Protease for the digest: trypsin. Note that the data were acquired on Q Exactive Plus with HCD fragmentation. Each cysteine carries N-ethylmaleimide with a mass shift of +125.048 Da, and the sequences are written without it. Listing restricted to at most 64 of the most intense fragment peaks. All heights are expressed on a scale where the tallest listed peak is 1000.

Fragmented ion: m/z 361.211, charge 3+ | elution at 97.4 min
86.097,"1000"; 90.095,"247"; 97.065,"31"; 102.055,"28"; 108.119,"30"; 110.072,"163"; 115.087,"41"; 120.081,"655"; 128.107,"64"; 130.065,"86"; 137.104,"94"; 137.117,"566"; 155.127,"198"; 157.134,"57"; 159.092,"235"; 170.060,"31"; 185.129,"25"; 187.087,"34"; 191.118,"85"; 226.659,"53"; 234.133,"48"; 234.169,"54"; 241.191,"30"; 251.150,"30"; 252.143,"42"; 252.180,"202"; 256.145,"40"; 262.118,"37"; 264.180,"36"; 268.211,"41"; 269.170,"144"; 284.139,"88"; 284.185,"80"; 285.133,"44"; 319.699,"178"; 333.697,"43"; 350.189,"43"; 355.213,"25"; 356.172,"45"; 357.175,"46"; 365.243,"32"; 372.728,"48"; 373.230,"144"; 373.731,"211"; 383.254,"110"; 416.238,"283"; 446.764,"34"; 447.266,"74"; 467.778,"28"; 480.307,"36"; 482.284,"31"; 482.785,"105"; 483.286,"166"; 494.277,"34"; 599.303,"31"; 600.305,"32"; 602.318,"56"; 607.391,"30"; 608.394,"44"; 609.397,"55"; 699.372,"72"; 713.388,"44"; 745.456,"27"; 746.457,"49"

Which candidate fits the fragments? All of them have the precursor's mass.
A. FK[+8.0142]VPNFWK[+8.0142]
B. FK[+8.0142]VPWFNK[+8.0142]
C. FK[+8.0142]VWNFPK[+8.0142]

B (FK[+8.0142]VPWFNK[+8.0142]). Series b and y, matched ions: 8 for A, 11 for B and 7 for C.

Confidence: very strong, 99%
Ions assigned:
- 155.13: y1
- 269.17: y2
- 416.24: y3
- 602.32: y4
- 699.37: y5
- 350.19: y5(2+)
- 467.78: y7(2+)
- 284.19: b2
- 383.25: b3
- 480.31: b4
- 333.70: b5(2+)
- 137.12: y1-18
- 252.14: y2-17
- 365.24: b3-18
- 120.08: imm(F)
- 159.09: imm(W)